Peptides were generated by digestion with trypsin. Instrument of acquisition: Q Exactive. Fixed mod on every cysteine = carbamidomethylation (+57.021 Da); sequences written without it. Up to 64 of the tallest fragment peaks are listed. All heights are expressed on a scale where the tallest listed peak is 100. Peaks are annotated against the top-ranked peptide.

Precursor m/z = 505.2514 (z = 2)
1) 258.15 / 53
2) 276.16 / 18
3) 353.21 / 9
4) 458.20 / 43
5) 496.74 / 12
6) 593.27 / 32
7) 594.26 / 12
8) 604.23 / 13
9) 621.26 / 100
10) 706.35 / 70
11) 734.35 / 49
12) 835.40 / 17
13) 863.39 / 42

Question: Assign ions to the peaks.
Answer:
y2 +EK: 276.16
b4: 458.20
b5 +Y: 621.26
b6 +I: 734.35
b7 +E: 863.39
y2-H2O: 258.15
y7-H2O: 835.40
b5-NH3: 604.23
a5: 593.27
a6: 706.35
parent-NH3(2+): 496.74

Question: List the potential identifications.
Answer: RDEGYIEK (confidence 0.99)

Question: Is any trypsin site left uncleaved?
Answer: It contains 1, located after R1.

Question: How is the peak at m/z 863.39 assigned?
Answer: At m/z 863.39 the ion is b7, which denotes the first 7 residues (RDEGYIE), charge 1+.

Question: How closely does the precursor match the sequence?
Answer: Expected m/z 505.2511; deviation +0.6 ppm.